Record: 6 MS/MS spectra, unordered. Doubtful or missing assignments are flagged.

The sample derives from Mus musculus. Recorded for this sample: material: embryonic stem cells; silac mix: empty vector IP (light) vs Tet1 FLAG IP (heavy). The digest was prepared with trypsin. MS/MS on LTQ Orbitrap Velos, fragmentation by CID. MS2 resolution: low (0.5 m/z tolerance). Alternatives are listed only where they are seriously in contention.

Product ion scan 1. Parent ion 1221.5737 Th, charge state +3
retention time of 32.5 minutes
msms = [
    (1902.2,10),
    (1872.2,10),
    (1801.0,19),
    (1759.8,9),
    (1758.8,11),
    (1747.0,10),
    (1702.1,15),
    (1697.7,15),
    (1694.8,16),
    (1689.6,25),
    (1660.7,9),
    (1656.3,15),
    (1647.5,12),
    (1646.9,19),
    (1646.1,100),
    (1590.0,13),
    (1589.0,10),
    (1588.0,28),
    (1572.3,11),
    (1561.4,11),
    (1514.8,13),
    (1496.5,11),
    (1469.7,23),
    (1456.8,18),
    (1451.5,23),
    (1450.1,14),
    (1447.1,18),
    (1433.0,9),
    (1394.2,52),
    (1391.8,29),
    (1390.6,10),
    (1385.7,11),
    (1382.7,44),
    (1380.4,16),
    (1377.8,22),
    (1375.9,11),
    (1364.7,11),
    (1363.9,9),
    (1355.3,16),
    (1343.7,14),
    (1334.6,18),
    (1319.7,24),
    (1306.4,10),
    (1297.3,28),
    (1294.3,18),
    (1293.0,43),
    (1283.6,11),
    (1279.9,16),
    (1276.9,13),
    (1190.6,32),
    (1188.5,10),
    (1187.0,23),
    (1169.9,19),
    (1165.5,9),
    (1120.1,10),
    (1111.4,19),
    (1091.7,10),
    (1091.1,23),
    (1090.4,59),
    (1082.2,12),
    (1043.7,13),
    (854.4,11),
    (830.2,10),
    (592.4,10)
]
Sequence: DELQKFLQDHKEFENWLQQSEN(+0.98)ELDSM(+15.99)HK, 0.20 / DELQKFLQDHKEFENWLQQSENELDSM(+15.99)HK isolated at M+1, 0.20 / DELQKFLQDHKEFEN(+0.98)WLQQSENELDSM(+15.99)HK, 0.10 / another sequence or form, 0.50
The extra dalton could be deamidation or an isotope peak.
Annotated peaks (top candidate):
1394.2  b22^2
1382.7  b11
1334.6  y11
1450.1  b23-H2O^2
1364.7  b11-H2O
1758.8  b28^2
1385.7  b22-H2O^2
830.2  b13^2
1188.5  y10-H2O
1165.5  b18^2

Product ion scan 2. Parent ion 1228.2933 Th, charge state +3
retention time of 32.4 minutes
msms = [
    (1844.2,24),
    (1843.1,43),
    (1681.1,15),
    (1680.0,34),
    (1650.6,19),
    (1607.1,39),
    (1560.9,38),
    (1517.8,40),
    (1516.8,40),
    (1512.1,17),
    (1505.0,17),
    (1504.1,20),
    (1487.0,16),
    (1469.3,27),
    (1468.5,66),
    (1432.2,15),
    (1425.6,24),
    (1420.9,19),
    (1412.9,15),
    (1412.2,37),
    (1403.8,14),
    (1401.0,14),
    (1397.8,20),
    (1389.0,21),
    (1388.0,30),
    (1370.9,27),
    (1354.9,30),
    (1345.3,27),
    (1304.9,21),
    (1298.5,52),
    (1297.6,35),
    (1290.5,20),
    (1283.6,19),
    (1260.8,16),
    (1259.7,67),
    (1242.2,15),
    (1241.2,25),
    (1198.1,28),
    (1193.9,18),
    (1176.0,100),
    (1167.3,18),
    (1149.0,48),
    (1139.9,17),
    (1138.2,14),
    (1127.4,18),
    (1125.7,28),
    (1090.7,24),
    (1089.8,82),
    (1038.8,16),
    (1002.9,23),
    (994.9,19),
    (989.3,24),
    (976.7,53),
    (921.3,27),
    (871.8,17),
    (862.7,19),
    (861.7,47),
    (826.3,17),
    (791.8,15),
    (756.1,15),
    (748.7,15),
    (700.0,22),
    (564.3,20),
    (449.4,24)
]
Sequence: ALSLSPNHAVVHGNLAC(+57.02)VYYEQGLIDLAIDTYR(+10.01), 0.99
Annotated peaks:
1089.8  y9 or b11
1259.7  y11
1468.5  b27^2
976.7  y8
1149.0  b21^2
861.7  y7
1843.1  y15
1412.2  b26^2
1297.6  y22^2 or b24^2
1680.0  y14
1388.0  y12
1370.9  y12-NH3
921.3  b18^2
1241.2  b23^2
449.4  y3
1844.2  y15 isotope
1002.9  b19^2
1389.0  y12 isotope
1397.8  b14
1504.1  b28^2
862.7  y7 isotope
1167.3  y31^3 or b32^3
1139.9  b21-H2O^2
871.8  b17^2
1260.8  y11 isotope
748.7  y6
1681.1  y14 isotope
756.1  b15^2
791.8  b16^2
1138.2  y30^3

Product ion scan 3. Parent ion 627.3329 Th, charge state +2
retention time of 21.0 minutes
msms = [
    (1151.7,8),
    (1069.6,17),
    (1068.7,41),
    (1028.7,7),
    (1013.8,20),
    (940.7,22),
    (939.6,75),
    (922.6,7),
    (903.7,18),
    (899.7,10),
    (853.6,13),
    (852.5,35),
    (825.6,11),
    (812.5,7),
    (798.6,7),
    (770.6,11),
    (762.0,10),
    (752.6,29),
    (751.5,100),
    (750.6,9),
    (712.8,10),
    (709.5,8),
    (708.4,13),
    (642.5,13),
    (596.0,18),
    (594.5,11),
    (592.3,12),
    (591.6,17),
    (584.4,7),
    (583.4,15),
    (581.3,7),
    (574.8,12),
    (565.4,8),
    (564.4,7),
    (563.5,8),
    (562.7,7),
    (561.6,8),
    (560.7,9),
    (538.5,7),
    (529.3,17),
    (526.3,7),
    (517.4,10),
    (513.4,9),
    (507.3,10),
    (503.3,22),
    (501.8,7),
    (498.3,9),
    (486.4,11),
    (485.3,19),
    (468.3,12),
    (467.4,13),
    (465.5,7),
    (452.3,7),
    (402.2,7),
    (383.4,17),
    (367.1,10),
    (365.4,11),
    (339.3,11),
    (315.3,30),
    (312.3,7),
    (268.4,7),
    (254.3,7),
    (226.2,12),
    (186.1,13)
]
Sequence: NAESTPESLVAK(+8.01), 0.80 / another sequence or form, 0.20
Annotated peaks:
751.5  y7
939.6  y9
1068.7  y10
852.5  y8
315.3  b3
752.6  y7 isotope
940.7  y9 isotope
503.3  b5
485.3  b5-H2O
1069.6  y10 isotope
583.4  b6-NH3
853.6  y8 isotope
186.1  b2
226.2  y2
584.4  b6-NH3 isotope
922.6  y9-NH3
402.2  b4
1028.7  b10

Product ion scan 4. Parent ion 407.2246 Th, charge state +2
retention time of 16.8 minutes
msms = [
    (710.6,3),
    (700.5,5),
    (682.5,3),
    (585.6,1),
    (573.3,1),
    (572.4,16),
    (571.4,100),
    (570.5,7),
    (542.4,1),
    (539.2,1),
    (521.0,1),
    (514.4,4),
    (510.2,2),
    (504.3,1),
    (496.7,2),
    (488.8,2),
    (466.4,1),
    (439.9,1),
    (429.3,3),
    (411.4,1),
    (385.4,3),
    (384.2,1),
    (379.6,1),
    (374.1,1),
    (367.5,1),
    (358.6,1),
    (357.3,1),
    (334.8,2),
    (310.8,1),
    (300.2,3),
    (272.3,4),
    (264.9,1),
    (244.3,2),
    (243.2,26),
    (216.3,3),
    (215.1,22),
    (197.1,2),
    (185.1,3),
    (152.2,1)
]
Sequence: LEGEISR(+10.01), 0.99
Annotated peaks:
571.4  y5
243.2  b2
215.1  a2
572.4  y5 isotope
700.5  y6
682.5  y6-H2O
185.1  y1
385.4  y3
300.2  b3
429.3  b4

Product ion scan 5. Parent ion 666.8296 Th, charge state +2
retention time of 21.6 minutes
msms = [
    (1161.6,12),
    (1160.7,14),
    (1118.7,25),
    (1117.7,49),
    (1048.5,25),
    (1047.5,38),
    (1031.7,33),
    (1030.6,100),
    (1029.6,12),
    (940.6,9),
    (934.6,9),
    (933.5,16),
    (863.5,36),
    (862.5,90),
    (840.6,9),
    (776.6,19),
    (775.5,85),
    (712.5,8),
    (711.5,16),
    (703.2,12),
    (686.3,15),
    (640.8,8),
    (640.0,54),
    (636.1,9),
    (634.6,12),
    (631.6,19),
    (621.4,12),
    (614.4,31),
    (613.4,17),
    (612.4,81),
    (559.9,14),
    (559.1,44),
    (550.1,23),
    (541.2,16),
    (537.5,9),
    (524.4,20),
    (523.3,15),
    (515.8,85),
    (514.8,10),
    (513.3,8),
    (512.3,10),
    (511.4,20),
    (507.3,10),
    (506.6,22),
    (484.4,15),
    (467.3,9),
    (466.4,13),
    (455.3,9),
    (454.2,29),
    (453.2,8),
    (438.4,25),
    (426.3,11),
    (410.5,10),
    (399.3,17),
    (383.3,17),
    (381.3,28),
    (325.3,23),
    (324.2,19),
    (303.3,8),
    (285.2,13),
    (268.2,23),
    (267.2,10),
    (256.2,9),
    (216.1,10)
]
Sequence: QSSPASYTNELK(+8.01), 0.99
Annotated peaks:
1030.6  y9
862.5  y7
515.8  y9^2
775.5  y6
612.4  y5
1117.7  y10
1047.5  b10-H2O
863.5  y7 isotope
1031.7  y9 isotope
454.2  b5-NH3
1118.7  y10 isotope
268.2  y2
511.4  y4
776.6  y6 isotope
383.3  b4-NH3
613.4  y5 isotope
541.2  b6-NH3
933.5  y8
285.2  b3-H2O
216.1  b2
934.6  y8 isotope
455.3  b5-NH3 isotope
303.3  b3
453.2  b5-H2O

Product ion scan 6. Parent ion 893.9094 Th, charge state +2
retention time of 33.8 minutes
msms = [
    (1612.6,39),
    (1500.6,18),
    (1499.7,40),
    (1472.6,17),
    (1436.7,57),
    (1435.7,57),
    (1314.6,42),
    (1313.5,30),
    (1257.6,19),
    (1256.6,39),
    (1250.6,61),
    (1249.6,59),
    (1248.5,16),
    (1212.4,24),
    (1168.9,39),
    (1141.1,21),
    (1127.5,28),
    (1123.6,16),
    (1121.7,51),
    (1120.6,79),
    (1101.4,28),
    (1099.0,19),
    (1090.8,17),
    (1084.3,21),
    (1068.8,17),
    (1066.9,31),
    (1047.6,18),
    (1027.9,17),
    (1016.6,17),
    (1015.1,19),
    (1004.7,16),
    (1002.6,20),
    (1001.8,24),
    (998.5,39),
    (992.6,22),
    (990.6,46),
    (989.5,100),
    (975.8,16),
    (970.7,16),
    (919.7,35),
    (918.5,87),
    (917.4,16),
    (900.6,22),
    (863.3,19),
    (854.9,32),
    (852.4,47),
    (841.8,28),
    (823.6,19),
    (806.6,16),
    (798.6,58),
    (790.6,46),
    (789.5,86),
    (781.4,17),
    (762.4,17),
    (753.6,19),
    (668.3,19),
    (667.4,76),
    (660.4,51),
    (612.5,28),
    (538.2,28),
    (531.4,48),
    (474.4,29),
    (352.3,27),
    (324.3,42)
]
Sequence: (+57.02)-FFWEMAEEEGWIR, 0.75 / another sequence or form, 0.25
Annotated peaks:
989.5  y8
918.5  y7
789.5  y6
1120.6  y9
667.4  b4
1249.6  y10
798.6  b5
1435.7  y11
1436.7  y11 isotope
1121.7  y9 isotope
660.4  y5
531.4  y4
990.6  y8 isotope
790.6  y6 isotope
324.3  a2
1499.7  b11
998.5  b7
1256.6  b9
1612.6  b12
919.7  y7 isotope
1313.5  b10
474.4  y3
1127.5  b8
352.3  b2
1257.6  b9 isotope
668.3  b4 isotope
1500.6  b11 isotope